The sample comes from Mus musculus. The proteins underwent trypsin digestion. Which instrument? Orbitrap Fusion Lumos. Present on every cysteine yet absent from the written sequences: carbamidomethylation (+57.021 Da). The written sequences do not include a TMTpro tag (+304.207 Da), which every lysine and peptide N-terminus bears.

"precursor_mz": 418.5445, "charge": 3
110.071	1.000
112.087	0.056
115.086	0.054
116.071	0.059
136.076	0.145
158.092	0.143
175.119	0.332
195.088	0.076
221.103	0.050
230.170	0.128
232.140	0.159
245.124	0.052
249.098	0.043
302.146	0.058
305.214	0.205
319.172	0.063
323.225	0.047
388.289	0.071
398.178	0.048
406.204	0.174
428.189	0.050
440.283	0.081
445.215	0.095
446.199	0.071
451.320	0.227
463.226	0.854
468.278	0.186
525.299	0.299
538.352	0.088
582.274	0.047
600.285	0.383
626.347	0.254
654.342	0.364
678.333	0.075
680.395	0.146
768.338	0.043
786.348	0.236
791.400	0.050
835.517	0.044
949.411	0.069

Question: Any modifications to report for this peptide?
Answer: Reportable modification: yes; deamidation on Q3.

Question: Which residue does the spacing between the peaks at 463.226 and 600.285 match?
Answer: Gap 137.059: histidine (H), residue mass 137.059.

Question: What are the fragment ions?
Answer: [(175.12, "y1 +R"), (319.17, "y3 +GS"), (406.20, "y4 +S"), (463.23, "y5 +G"), (600.29, "y6 +H"), (786.35, "y8 +GQ[+0.9840]"), (468.28, "b1 +Y"), (525.30, "b2 +G"), (654.34, "b3 +Q[+0.9840]"), (791.40, "b4 +H"), (158.09, "y1-NH3"), (245.12, "y2-NH3"), (302.15, "y3-NH3"), (445.22, "y5-H2O"), (446.20, "y5-NH3"), (582.27, "y6-H2O"), (768.34, "y8-H2O"), (440.28, "a1"), (626.35, "a3"), (195.09, "int. HG"), (110.07, "imm. H"), (112.09, "imm. R-NH3"), (136.08, "imm. Y"), (305.21, "whole tag")]

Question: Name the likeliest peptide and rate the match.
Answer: YGQ[+0.9840]HGSGSR, probability 99%

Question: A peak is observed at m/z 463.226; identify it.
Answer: m/z 463.226 is y5: the last 5 residues (GSGSR), charge 1+.